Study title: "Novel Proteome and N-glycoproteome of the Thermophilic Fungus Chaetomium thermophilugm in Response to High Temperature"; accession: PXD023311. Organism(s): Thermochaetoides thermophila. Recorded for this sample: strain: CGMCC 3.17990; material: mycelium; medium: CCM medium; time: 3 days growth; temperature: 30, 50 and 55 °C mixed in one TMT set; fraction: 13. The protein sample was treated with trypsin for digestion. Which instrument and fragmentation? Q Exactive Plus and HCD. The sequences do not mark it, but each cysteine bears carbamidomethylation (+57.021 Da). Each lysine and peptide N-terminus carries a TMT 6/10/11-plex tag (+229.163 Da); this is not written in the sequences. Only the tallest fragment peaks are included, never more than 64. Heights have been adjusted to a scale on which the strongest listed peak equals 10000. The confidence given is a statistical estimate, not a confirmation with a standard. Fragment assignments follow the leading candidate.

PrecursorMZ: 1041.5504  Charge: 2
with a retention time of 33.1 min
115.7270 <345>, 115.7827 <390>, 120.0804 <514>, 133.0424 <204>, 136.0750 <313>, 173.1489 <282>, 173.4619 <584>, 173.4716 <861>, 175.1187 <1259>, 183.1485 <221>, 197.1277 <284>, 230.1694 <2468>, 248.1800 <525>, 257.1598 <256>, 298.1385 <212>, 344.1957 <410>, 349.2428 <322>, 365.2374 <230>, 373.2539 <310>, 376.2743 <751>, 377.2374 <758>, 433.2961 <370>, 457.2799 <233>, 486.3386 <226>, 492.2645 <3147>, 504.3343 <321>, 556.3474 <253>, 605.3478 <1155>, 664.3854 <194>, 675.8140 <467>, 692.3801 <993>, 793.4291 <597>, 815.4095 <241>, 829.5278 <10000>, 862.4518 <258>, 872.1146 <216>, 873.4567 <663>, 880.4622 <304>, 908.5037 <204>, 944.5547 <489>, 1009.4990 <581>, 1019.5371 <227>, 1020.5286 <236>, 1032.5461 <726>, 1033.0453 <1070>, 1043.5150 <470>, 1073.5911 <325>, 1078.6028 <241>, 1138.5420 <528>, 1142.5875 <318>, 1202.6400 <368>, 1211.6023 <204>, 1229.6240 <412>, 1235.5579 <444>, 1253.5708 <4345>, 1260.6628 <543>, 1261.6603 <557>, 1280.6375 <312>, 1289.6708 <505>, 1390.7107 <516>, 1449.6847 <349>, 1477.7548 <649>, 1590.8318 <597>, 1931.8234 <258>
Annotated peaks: 175.1187 is y1+ | 373.2539 is y3+ | 486.3386 is y4+ | 829.5278 is y7+ | 944.5547 is y8+ | 1073.5911 is y9+ | 1202.6400 is y10+ | 1289.6708 is y11+ | 1390.7107 is y12+ | 1477.7548 is y13+ | 1590.8318 is y14+ | 377.2374 is b1+ | 492.2645 is b2+ | 605.3478 is b3+ | 692.3801 is b4+ | 793.4291 is b5+ | 880.4622 is b6+ | 1009.4990 is b7+ | 1138.5420 is b8+ | 1253.5708 is b9+ | 1449.6847 is b11+ | 257.1598 is y2-NH3+ | 862.4518 is b6-H2O+ | 1235.5579 is b9-H2O+ | 349.2428 is a1+ | 664.3854 is a4+ | 1032.5461 is prec-H2O++ | 1033.0453 is prec-NH3++ | 197.1277 is internal-PV | 344.1957 is internal-PVF | 457.2799 is internal-PVFI | 556.3474 is internal-PVFIV | 120.0804 is imm. F | 230.1694 is tag ion
Putative peptide: FDLSTSEEDPVFIVVR (prob. 99%)
PTMs: only the fixed ones
Elemental formula: C92[13C]4H149N20[15N]O30
Theoretical neutral mass: 2081.0884 Da
Precursor error: -1.0 ppm
Matched intensity: 76%
Species: Chaetomium thermophilum
Neutral mass: 2081.086 Da
Order not fixed by the main ion series: P10-V11